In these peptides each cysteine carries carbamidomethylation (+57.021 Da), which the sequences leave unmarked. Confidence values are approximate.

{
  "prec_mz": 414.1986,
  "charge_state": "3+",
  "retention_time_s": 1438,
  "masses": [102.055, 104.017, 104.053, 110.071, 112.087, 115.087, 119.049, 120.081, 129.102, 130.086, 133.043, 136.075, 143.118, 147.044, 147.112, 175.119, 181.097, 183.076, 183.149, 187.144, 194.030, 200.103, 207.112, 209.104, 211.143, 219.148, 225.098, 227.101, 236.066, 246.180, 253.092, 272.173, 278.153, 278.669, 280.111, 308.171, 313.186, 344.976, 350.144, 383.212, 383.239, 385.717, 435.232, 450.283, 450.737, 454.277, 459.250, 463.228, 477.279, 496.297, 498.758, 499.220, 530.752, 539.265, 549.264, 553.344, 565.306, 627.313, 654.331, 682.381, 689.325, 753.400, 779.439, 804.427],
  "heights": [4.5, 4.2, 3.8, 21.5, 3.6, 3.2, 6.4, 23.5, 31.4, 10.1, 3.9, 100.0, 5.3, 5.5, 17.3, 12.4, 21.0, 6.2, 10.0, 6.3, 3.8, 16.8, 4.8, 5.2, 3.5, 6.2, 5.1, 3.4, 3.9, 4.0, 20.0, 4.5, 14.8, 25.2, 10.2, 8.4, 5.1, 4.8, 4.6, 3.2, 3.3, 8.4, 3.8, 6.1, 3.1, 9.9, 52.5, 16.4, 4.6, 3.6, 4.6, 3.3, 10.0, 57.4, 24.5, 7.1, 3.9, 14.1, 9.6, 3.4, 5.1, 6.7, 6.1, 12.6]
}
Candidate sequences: {"YCFVDRQPR": 0.90}
Monoisotopic mass: 1239.5819 Da
Mass error: -6.4 ppm
Explained intensity: 43%
Bond coverage: 6 of 8
Source protein: Izumo sperm-egg fusion protein 2 (IZUMO2, Q6UXV1)
Organism: Homo sapiens
Precursor neutral mass: 1239.574 Da
Residues whose order the peaks leave open: V4-D5, R6-Q7
Matched peaks: imm. Y at 136.08, y8^2 at 539.27, y7^2 at 459.25, y4^2 at 278.67, imm. F at 120.08, y1 at 175.12, y8-NH3^2 at 530.75, y5-NH3 at 654.33, y6^2 at 385.72, y6-NH3 at 753.40, y2 at 272.17, imm. C(cam) at 133.04, imm. R-NH3 at 112.09, y7-NH3^2 at 450.74

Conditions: The sample analysed here came from Homo sapiens. Conditions of this sample: material: ejaculated spermatozoa. For digestion, trypsin was used. How were the ions fragmented? By HCD.